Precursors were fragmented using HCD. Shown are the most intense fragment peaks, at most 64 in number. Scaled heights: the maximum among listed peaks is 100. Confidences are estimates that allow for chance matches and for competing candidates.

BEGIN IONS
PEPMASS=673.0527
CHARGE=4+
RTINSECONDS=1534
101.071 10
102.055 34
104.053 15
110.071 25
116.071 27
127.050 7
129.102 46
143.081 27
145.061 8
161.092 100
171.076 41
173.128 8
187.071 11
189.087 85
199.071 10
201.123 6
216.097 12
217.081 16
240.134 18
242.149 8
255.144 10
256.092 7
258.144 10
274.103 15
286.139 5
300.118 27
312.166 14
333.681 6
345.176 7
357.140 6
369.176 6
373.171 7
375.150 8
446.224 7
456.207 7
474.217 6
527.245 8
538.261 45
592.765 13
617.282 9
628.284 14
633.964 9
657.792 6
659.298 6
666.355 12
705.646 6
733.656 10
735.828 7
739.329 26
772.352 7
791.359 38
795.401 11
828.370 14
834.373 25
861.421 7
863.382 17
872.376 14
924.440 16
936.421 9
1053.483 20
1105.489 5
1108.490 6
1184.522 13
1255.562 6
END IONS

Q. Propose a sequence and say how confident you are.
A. TSEGVTNEKGTDSQAMEEEKPEGHV
Estimated probability: 0.99
Alternative assignments: none

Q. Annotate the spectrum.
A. {"161.092": "a2", "189.087": "b2", "538.261": "y5", "171.076": "b2-H2O", "791.359": "y22+++", "102.055": "E immonium", "300.118": "b3-H2O", "739.329": "y20+++", "834.373": "y23+++", "110.071": "H immonium", "1053.483": "y9", "240.134": "int. EK-H2O", "863.382": "y24+++", "924.440": "y8", "217.081": "int. SE", "274.103": "int. SEG", "104.053": "M immonium", "872.376": "y16++", "312.166": "y3", "628.284": "y11++", "592.765": "y10++", "1184.522": "y10", "666.355": "y6", "216.097": "int. TN", "795.401": "y7", "187.071": "int. EG", "255.144": "y2", "199.071": "int. SE-H2O", "101.071": "Q immonium", "258.144": "int. EK", "936.421": "y17++", "375.150": "b4", "527.245": "y9++", "173.128": "int. VT-CO", "772.352": "y21+++", "735.828": "y13++", "373.171": "int. SEGV", "456.207": "b5-H2O", "256.092": "int. SEG-H2O", "446.224": "a5", "1255.562": "y11", "357.140": "b4-H2O", "333.681": "y6++", "705.646": "y19+++", "1108.490": "y20++", "201.123": "int. VT", "474.217": "b5", "286.139": "int. EGV"}

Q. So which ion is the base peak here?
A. The ion at m/z 161.092 is a2, corresponding to the first 2 residues (TS), charge 1+, minus CO.

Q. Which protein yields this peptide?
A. Peptidyl-prolyl cis-trans isomerase FKBP5 (FKBP5, Q13451), residues 433 to 457.

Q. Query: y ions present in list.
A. y2, y3, y5, y6, y7, y8, y9, y10, y11, y13, y16, y17, y19, y20, y21, y22, y23 and y24.

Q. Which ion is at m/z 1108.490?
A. At m/z 1108.490 the ion is y20++, which denotes the last 20 residues (TNEKGTDSQAMEEEKPEGHV), charge 2+.